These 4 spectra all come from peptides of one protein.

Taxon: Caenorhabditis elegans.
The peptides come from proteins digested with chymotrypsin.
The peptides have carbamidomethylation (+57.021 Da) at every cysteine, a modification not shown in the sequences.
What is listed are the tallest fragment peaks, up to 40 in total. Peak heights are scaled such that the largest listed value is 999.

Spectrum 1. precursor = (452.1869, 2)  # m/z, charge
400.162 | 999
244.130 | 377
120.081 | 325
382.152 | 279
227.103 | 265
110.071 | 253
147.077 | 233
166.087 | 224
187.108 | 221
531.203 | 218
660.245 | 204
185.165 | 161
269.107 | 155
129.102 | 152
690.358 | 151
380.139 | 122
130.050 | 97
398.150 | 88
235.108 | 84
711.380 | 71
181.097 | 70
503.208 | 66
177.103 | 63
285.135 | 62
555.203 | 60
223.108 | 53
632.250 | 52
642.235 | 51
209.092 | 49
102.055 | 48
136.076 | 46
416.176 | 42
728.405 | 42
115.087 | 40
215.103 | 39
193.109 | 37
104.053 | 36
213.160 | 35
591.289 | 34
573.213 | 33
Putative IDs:
1. DFHMEPQ (high, 98%)
Fragment matches:
- Imm-E, 102.055
- Imm-M, 104.053
- Imm-H, 110.071
- Imm-F, 120.081
- y1-NH3+, 130.050
- y1+, 147.077
- y2-NH3+, 227.103
- a2+, 235.108
- y2+, 244.130
- internal HM, 269.107
- internal FH, 285.135
- internal HME-H2O, 380.139
- b3-H2O+, 382.152
- internal HME, 398.150
- b3+, 400.162
- internal FHM, 416.176
- a4+, 503.208
- b4+, 531.203
- a5+, 632.250
- b5-H2O+, 642.235
- b5+, 660.245

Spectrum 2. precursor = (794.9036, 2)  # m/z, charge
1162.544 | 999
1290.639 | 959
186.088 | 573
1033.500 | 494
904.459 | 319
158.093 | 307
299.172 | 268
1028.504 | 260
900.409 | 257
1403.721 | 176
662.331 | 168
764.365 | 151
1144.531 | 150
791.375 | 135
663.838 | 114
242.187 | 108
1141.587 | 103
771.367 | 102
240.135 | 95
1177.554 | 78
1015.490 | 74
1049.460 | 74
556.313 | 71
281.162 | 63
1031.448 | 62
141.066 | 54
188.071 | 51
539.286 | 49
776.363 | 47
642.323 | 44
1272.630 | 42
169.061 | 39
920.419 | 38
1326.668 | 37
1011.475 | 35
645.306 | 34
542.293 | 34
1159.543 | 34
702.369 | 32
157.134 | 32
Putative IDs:
1. NALKEELERQDML (high, 99%)
Fragment matches:
- a2+, 158.093
- b2-NH3+, 169.061
- b2+, 186.088
- internal LK, 242.187
- b3-H2O+, 281.162
- b3+, 299.172
- b5-NH3+, 539.286
- b9++, 542.293
- b5+, 556.313
- y5-NH3+, 645.306
- y5+, 662.331
- b11++, 663.838
- y11++, 702.369
- y6+, 791.375
- y7+, 904.459
- y8-H2O+, 1015.490
- y8+, 1033.500
- y9-H2O+, 1144.531
- y9+, 1162.544
- y10-H2O+, 1272.630
- y10+, 1290.639
- b11+, 1326.668
- y11+, 1403.721

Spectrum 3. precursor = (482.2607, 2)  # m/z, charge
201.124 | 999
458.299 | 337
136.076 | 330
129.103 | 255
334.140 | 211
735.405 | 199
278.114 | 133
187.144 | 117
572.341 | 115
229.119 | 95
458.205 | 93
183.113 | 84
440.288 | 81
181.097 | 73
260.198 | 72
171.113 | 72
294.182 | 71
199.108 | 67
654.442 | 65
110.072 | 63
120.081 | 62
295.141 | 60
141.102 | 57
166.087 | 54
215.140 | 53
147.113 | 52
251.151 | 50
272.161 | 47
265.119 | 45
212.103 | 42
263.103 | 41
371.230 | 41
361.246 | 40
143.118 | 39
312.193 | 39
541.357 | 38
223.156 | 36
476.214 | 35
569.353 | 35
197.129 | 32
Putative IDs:
1. DLYNPTIK (high, 99%)
Fragment matches:
- y1-H2O+, 129.103
- Imm-Y, 136.076
- y1+, 147.113
- internal PT-CO, 171.113
- internal PT-H2O, 181.097
- internal TI-CO, 187.144
- internal TI-H2O, 197.129
- internal PT, 199.108
- a2+, 201.124
- internal NP, 212.103
- internal TI, 215.140
- b2+, 229.119
- y2+, 260.198
- internal YN, 278.114
- internal PTI-H2O, 294.182
- internal PTI, 312.193
- y3+, 361.246
- y4-H2O+, 440.288
- y4+, 458.299
- internal YNPT, 476.214
- y5+, 572.341
- y6+, 735.405

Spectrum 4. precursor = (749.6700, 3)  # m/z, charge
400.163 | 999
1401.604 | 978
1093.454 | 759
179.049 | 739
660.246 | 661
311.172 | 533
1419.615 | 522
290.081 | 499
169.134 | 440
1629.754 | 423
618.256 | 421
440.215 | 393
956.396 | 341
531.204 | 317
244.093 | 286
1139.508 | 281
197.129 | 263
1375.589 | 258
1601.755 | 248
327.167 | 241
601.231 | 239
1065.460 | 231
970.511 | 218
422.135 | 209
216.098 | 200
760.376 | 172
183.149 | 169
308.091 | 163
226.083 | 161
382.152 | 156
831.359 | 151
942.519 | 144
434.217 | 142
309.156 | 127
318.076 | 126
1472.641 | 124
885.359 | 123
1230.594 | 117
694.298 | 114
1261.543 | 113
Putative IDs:
1. DFHMEPQAHPAGTPIPVNEC (high, 99%)
Fragment matches:
- internal PV-CO, 169.134
- y1+, 179.049
- internal PV, 197.129
- internal NE-CO, 216.098
- internal NE-H2O, 226.083
- internal NE, 244.093
- y2-H2O+, 290.081
- y2+, 308.091
- internal PVN, 311.172
- internal PAGT, 327.167
- b3-H2O+, 382.152
- b3+, 400.163
- y3+, 422.135
- internal PQAH, 434.217
- internal PVNE, 440.215
- b4+, 531.204
- y5-NH3+, 601.231
- y5+, 618.256
- b5+, 660.246
- b7+, 885.359
- b8+, 956.396
- a9+, 1065.460
- b9+, 1093.454
- b11+, 1261.543
- b13-H2O+, 1401.604
- b13+, 1419.615
- a15+, 1601.755
- b15+, 1629.754

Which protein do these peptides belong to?
Large ribosomal subunit protein bL19m (mrpl-19, Q95Y83).

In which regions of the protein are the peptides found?
NALKEELERQDML (62-74), DLYNPTIK (139-146), DFHMEPQ (175-181), DFHMEPQAHPAGTPIPVNEC (175-194).

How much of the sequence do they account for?
Residues covered: 41; residues in the protein: 288; coverage: 14%.